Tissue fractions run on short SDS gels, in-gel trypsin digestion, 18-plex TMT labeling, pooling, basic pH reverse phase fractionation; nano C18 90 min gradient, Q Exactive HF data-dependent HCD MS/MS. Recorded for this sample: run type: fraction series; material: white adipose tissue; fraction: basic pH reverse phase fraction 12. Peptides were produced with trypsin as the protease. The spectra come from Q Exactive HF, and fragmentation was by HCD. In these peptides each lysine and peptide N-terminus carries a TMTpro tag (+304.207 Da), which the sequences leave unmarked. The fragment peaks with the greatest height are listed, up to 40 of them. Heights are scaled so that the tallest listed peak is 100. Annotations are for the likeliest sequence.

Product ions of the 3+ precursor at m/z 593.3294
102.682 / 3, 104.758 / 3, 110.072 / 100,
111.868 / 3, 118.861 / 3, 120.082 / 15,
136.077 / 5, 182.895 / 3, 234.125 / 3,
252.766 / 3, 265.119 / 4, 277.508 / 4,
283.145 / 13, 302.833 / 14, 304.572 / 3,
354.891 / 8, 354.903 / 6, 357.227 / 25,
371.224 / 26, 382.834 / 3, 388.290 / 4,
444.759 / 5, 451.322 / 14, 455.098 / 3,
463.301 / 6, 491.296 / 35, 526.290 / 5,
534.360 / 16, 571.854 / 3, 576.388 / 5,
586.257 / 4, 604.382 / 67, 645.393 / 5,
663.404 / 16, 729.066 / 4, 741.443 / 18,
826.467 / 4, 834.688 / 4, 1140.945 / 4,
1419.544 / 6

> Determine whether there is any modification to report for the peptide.
Modified: yes (oxidation on M7).

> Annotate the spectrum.
451.32 (y1 +K); 491.30 (b1 +W); 604.38 (b2 +L); 741.44 (b3 +H); 371.22 (b3^2); 444.76 (b4^2 +F); 526.29 (b5^2 +Y); 534.36 (y2-CH4SO); 663.40 (y3-CH4SO); 826.47 (y4-CH4SO); 463.30 (a1); 576.39 (a2); 110.07 (imm. H); 120.08 (imm. F); 136.08 (imm. Y)

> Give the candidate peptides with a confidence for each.
1) WLHFYEM[+15.9949]K, probability 99%

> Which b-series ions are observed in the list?
b1, b2, b3, b4 and b5.

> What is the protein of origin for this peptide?
Ester hydrolase C11orf54 homolog (Q91V76), residues 237 to 244; the same sequence is also encoded elsewhere (other genes: 1).